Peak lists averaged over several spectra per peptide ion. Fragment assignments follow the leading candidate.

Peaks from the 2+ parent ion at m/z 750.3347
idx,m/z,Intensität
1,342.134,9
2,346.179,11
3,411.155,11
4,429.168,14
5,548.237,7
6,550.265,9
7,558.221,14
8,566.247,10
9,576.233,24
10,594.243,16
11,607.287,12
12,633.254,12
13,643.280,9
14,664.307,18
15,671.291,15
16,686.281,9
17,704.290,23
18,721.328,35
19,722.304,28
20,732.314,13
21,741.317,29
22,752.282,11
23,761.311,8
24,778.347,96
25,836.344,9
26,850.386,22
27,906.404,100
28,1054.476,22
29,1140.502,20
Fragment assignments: y(4) 346.179 | y(6) 550.265 | y(7) 607.287 | y(8) 664.307 | y(9) 721.328 | y(10) 778.347 | y(12) 906.404 | y(14) 1140.502 | y(17)²⁺ 671.291 | b(7) 594.243 | b(9) 722.304 | b(11) 836.344 | b(5)-H2O 342.134 | b(6)-H2O 429.168 | b(7)-H2O 576.233 | b(8)-H2O 633.254 | b(9)-H2O 704.290 | b(10)-H2O 761.311 | a(7) 566.247 | p-H2O²⁺ 741.317
Interpretation: TGGGSSFGAGGGGGFGGGR, probability 99%
Elemental formula: C61H90N22O23
Calculated mass: 1498.6549 Da
Intensity explained: 81%
Bonds covered: 9 of 18
Order taken from the database: T1-G2, G3-S5, S6-F7, G8-A9, G14-F15, G16-R19

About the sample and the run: Sample source (organism): Zea mays. Tandem mass spectra were obtained by CID.